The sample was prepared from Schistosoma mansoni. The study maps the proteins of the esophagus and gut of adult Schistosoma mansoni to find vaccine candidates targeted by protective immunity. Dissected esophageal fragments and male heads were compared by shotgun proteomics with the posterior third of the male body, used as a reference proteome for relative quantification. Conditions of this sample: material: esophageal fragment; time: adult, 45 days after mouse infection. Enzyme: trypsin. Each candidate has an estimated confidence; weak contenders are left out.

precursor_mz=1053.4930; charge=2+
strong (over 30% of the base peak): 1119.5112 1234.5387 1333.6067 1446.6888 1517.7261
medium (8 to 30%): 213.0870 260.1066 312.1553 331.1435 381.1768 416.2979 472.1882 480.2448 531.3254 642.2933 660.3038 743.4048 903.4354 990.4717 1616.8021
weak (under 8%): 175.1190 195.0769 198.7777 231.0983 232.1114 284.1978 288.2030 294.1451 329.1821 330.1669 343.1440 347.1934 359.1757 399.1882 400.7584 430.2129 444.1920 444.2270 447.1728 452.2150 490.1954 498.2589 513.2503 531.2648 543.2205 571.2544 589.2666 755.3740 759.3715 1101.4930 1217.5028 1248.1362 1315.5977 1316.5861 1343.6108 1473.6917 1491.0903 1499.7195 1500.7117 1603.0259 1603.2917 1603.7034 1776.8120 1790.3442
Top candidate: ETVC[+57.0215]VAIVDESC[+57.0215]PDDKIR
Posterior probability: 0.99
Modifications: carbamidomethylation on C4 and carbamidomethylation on C12
Molecular formula: C86H144N24O33S2
Theoretical neutral mass: 2104.9769 Da
Precursor error: -2.6 ppm
Share of listed intensity explained: 88%
Bond coverage: 15 of 17
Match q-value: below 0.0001
Protein's organism: Schistosoma mansoni
Order not shown by the fragments: E1-T2, P13-D14
Interpreted peaks: {"y1": 175.1190, "b2-H2O": 213.0870, "b2": 231.0983, "int(VC[+57.0215]-CO)": 232.1114, "int(VC[+57.0215])": 260.1066, "int(VAI)": 284.1978, "y2": 288.2030, "b3-H2O": 312.1553, "b3": 330.1669, "int(C[+57.0215]VA)": 331.1435, "int(VC[+57.0215]V)": 359.1757, "y3": 416.2979, "int(VC[+57.0215]VA)": 430.2129, "int(C[+57.0215]VAI)": 444.2270, "b4-H2O": 472.1882, "b4": 490.1954, "y4": 531.3254, "b5-H2O": 571.2544, "b5": 589.2666, "b6-H2O": 642.2933, "b6": 660.3038, "y6": 743.4048, "b7-H2O": 755.3740, "y13(2+)": 759.3715, "y7": 903.4354, "y8": 990.4717, "y9-H2O": 1101.4930, "y9": 1119.5112, "y10-NH3": 1217.5028, "y10": 1234.5387, "y11-H2O": 1315.5977, "y11-NH3": 1316.5861, "y11": 1333.6067, "y12": 1446.6888, "y13-H2O": 1499.7195, "y13-NH3": 1500.7117, "y13": 1517.7261, "y14": 1616.8021, "y15": 1776.8120}